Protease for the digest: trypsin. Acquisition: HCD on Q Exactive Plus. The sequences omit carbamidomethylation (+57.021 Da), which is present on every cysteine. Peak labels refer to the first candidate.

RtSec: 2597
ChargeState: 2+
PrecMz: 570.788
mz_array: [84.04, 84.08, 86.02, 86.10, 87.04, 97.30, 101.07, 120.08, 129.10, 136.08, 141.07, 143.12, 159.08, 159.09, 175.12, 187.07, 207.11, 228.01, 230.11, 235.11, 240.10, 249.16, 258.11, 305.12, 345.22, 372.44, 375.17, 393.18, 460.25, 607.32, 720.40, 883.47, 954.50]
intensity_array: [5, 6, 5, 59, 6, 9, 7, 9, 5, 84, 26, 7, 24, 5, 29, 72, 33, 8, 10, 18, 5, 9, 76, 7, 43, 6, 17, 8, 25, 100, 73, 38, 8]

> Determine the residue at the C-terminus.
R (arginine).

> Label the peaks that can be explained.
| m/z | ion |
|---|---|
| 175.12 | y1 +R |
| 345.22 | y3 +AV |
| 460.25 | y4 +D |
| 607.32 | y5 +F |
| 720.40 | y6 +I |
| 883.47 | y7 +Y |
| 954.50 | y8 +A |
| 187.07 | b2 +AD |
| 258.11 | b3 +A |
| 240.10 | b3-H2O |
| 159.08 | a2 |
| 230.11 | a3 |
| 207.11 | AY-CO internal |
| 235.11 | AY internal |
| 86.10 | imm L/I |
| 120.08 | imm F |
| 136.08 | imm Y |

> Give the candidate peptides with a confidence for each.
ADAYIFDAVR - firm, 99%

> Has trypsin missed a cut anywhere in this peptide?
It has none.

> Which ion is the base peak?
At m/z 607.32: y5, corresponding to the last 5 residues (FDAVR), charge 1+.